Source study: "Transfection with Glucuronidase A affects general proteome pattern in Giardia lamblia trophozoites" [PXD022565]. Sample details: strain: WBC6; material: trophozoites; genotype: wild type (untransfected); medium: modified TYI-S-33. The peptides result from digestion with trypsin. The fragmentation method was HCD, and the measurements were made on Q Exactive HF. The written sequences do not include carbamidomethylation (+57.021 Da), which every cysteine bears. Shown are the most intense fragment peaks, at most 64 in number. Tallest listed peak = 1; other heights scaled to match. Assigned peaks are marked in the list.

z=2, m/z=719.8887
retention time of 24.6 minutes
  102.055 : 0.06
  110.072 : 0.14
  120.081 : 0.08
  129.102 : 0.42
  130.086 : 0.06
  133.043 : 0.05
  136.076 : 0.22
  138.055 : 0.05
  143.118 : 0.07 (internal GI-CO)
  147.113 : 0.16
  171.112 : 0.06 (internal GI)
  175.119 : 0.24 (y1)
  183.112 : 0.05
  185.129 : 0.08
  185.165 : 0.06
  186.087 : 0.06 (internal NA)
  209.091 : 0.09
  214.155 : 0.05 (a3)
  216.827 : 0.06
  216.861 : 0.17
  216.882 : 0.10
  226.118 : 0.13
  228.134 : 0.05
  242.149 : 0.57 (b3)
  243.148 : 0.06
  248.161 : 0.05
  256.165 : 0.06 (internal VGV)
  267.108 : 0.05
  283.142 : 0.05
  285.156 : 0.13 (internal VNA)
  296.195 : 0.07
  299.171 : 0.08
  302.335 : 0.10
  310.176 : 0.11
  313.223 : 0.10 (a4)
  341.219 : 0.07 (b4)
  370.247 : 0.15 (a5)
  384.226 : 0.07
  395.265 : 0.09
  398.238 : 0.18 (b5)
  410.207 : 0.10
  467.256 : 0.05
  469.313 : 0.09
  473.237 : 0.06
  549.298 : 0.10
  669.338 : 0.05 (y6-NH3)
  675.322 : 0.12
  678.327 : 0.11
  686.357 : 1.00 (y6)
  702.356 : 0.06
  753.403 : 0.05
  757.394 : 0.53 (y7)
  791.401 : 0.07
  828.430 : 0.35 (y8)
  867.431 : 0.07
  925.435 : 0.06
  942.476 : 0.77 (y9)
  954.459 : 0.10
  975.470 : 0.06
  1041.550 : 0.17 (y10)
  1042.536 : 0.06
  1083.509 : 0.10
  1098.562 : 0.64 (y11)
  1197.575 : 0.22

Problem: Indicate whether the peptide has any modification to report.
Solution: No modifications to list.

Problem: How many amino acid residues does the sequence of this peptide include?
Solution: It has 15 residues.

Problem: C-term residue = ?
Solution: Arginine [R].

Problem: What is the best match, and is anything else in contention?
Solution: AGIVGVNAAPSQQAR - almost certain